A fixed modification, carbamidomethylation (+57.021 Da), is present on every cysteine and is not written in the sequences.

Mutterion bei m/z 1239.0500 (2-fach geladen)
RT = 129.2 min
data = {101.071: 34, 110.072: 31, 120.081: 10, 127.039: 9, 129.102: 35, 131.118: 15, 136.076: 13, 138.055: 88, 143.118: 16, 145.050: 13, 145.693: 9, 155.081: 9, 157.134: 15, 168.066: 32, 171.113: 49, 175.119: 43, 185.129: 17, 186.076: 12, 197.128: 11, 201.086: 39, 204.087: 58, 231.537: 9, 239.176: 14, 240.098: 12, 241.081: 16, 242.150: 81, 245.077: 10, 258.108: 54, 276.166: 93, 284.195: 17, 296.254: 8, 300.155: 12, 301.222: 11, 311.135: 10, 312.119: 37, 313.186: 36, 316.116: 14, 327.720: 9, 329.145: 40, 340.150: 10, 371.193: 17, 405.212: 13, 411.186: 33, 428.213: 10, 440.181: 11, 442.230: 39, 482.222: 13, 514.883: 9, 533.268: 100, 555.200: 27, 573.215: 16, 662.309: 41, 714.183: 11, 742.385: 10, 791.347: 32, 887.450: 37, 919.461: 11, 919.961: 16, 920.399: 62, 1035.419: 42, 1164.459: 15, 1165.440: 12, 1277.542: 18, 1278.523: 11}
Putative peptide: VAIQEAEDVDELEDEEEGAETR at M+1
ID confidence: 90%
Theoretical neutral mass: 2475.0773 Da
Bond coverage: 12 of 21
Neutral mass: 2476.085 Da (M+1 peak)
Order taken from the database: V1-A2, Q4-E11, G18-A19
Labelled peaks:
m/z 175.119: y1
m/z 276.166: y2
m/z 405.212: y3
m/z 533.268: y5
m/z 662.309: y6
m/z 791.347: y7
m/z 920.399: y8
m/z 1035.419: y9
m/z 1164.459: y10
m/z 1277.542: y11
m/z 171.113: b2
m/z 284.195: b3
m/z 143.118: a2
m/z 240.098: internal EGA-H2O
m/z 258.108: internal EGA
m/z 311.135: internal QEA-H2O
m/z 313.186: internal AIQ
m/z 316.116: internal AED
m/z 329.145: internal QEA
m/z 371.193: internal IQE
m/z 442.230: internal AIQE
m/z 101.071: imm. Q

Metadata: The sample was sourced from Homo sapiens. Experimental condition: material: primary fibroblasts; treatment: interleukin 1-beta; extract: cytoplasmic fraction; method: Q Exactive, data-dependent, label-free. Proteolysis: trypsin. Precursors were fragmented using HCD.